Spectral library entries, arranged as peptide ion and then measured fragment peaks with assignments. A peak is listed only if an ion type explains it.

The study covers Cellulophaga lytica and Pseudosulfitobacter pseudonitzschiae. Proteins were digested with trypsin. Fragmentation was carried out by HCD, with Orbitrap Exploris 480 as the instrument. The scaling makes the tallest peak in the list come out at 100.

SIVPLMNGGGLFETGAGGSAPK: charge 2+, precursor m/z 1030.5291
173.128 25 a2
183.149 23 PL-CO internal
201.123 49 b2
211.144 31 PL internal
244.165 26 y2
300.192 12 b3
315.203 6 y3
342.184 13 PLM internal
397.245 8 b4
456.227 14 PLMN internal
516.277 14 y6
587.313 5 y7
644.336 16 y8
745.385 21 y9
775.866 6 y17 2+
776.369 6 y17 2+ isotope
871.935 10 y19-H2O 2+
872.427 22 y19-NH3 2+
874.427 22 y10
880.938 100 y19 2+
930.469 13 y20 2+
930.971 18 y20 2+ isotope
1021.495 31 y11
1134.579 8 y12
1191.598 12 y13
1248.623 13 y14
1305.644 30 y15
1419.690 35 y16
1550.729 18 y17
1760.876 15 y19
Posterior probability: 99%

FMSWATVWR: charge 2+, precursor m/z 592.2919
104.053 4 M immonium
120.081 23 F immonium
159.091 8 W immonium
175.119 6 y1
246.124 6 SW-CO internal
251.121 50 a2
258.161 11 VW-CO internal
274.119 5 SW internal
279.116 14 b2
286.155 6 VW internal
344.173 4 y2-NH3
348.138 4 b3-H2O
361.199 5 y2
366.148 6 b3
460.266 5 y3
561.316 20 y4
632.353 43 y5
818.433 25 y6
887.451 5 y7-H2O
905.464 100 y7
1036.504 10 y8
Posterior probability: 99%

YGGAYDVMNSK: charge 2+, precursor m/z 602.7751
129.102 29 y1-H2O
136.076 89 Y immonium
147.113 27 y1
216.135 17 y2-H2O
234.145 100 y2
278.113 25 b3
462.200 20 y4-NH3
479.228 47 y4
693.328 18 y6
856.386 24 y7
984.442 19 y9
1041.470 31 y10
Posterior probability: 90%

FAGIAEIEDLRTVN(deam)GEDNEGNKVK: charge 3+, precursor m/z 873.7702
120.081 34 F immonium
129.102 10 y1-H2O
191.118 26 a2
219.113 24 b2
242.150 6 AGI internal
276.134 51 b3
361.224 37 a4
389.217 12 b4
788.426 9 y7
837.428 25 y15 2+
894.942 10 y16 2+
959.463 26 y17 2+
1007.493 7 y18-NH3 2+
1016.006 29 y18 2+
1072.012 8 y19-NH3 2+
1080.530 39 y19 2+
1089.517 25 y10
1107.046 9 y20-H2O 2+
1107.537 15 y20-NH3 2+
1116.050 100 y20 2+
1172.590 8 y21 2+
1192.588 7 y22-NH3 2+
1201.112 33 y22 2+
1204.548 11 y11
1236.600 8 y23 2+
Posterior probability: 98%